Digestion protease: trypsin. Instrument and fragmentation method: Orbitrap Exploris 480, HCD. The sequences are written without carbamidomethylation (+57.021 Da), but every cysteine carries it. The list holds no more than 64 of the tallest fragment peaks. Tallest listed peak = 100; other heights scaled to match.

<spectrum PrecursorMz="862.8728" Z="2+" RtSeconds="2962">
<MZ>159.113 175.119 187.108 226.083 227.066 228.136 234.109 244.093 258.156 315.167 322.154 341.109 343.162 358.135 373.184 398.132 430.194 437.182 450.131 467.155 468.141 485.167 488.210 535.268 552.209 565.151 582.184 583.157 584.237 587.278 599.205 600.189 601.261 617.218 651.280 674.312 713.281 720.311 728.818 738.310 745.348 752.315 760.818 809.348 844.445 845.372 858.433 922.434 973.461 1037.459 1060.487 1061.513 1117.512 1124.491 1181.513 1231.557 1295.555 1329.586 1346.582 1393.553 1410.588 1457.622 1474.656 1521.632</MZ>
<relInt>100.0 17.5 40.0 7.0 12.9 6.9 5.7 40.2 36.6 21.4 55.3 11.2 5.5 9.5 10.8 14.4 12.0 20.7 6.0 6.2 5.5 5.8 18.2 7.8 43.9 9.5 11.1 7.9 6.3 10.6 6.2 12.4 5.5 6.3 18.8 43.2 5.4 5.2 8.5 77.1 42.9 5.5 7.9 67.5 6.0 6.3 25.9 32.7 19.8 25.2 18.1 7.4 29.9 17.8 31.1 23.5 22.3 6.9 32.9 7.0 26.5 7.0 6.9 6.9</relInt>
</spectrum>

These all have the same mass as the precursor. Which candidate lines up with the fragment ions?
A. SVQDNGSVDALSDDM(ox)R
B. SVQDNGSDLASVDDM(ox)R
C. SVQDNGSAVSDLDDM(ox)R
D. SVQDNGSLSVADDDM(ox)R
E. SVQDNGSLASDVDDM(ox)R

Candidate B. b and y ions that find a matching peak: 14 for A, 17 for B, 13 for C, 13 for D and 14 for E.

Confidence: 99%
Fragment ions:
159.113	a2
175.119	y1
187.108	b2
228.136	int. VQ
244.093	int. QD
258.156	y2-CH4SO
315.167	b3
322.154	y2
343.162	int. VQD
358.135	int. QDN
373.184	y3-CH4SO
430.194	b4
437.182	y3
488.210	y4-CH4SO
552.209	y4
584.237	b6-NH3
587.278	y5-CH4SO
601.261	b6
651.280	y5
674.312	y6-CH4SO
738.310	y6
745.348	y7-CH4SO
760.818	y14-H2O++
809.348	y7
858.433	y8-CH4SO
922.434	y8
973.461	y9-CH4SO
1037.459	y9
1060.487	y10-CH4SO
1117.512	y11-CH4SO
1124.491	y10
1181.513	y11
1231.557	y12-CH4SO
1295.555	y12
1346.582	y13-CH4SO
1393.553	y13-NH3
1410.588	y13